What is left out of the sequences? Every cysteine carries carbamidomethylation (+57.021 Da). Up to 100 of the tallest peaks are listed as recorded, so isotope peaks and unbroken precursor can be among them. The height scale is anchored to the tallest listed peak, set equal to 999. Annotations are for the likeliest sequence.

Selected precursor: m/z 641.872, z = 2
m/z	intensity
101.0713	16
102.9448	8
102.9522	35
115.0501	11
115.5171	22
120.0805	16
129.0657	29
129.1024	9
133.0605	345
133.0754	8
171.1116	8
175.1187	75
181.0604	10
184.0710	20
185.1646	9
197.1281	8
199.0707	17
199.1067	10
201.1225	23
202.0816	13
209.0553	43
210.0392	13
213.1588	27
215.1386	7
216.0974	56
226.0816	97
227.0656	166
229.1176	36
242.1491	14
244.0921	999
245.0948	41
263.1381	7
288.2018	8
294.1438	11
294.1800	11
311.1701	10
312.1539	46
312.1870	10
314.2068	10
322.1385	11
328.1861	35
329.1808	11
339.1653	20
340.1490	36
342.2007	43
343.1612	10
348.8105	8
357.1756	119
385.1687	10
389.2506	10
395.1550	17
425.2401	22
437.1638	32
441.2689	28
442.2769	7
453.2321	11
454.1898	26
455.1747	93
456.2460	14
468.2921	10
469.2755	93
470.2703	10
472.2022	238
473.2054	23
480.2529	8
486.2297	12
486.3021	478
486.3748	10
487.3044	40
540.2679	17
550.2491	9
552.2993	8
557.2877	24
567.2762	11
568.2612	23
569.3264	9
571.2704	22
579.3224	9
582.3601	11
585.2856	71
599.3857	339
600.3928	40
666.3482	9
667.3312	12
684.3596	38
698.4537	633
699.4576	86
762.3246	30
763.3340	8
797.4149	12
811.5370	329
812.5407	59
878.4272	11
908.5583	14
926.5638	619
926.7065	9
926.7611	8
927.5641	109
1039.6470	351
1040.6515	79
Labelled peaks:
y1 +R	175.1187
y2 +I	288.2018
y3 +T	389.2506
y4 +P	486.3021
y5 +I	599.3857
y6 +V	698.4537
y7 +I	811.5370
y8 +D	926.5638
y9 +L	1039.6470
b2 +DQ	244.0921
b3 +L	357.1756
b4 +D	472.2022
b5 +I	585.2856
b6 +V	684.3596
y4-H2O	468.2921
y4-NH3	469.2755
y5-NH3	582.3601
y8-H2O	908.5583
b2-H2O	226.0816
b2-NH3	227.0656
b3-H2O	339.1653
b3-NH3	340.1490
b4-H2O	454.1898
b4-NH3	455.1747
b5-H2O	567.2762
b5-NH3	568.2612
b6-H2O	666.3482
b6-NH3	667.3312
a2	216.0974
a3	329.1808
a5	557.2877
int. PT-CO	171.1116
int. IV-CO	185.1646
int. TI-H2O	197.1281
int. PT	199.1067
int. LD-CO	201.1225
int. IV	213.1588
int. TI	215.1386
int. LD	229.1176
int. QL	242.1491
int. DIV	328.1861
int. LDI	342.2007
int. LDIV	441.2689
immonium Q	101.0713
b2 M+1	245.0948
b4 M+1	473.2054
y4 M+1	487.3044
y5 M+1	600.3928
y6 M+1	699.4576
y7 M+1	812.5407
y8 M+1	927.5641
y9 M+1	1040.6515
Leading candidate: DQLDIVIPTIR
Conf.: 99%
Lower-ranked matches: n/a
Molecular formula: C57H99N15O18; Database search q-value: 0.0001; Protein: UDP-arabinopyranose mutase (AXG93_3217s1280, A0A176VXV8); Location: 16-26; Order not fixed by the main ion series: D1-Q2

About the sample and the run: Species of origin: Marchantia polymorpha. Sample conditions: run type: fraction series; material: thallus with rhizoids; pooled conditions: Tak-1, Tak-2, Mpfer-1, Mpmri-1; extract: strong cation exchange fractionation; fraction: SCX fraction 5. Peptides were generated by digestion with trypsin. The mass spectrometer used was Q Exactive Plus, with HCD as the fragmentation method.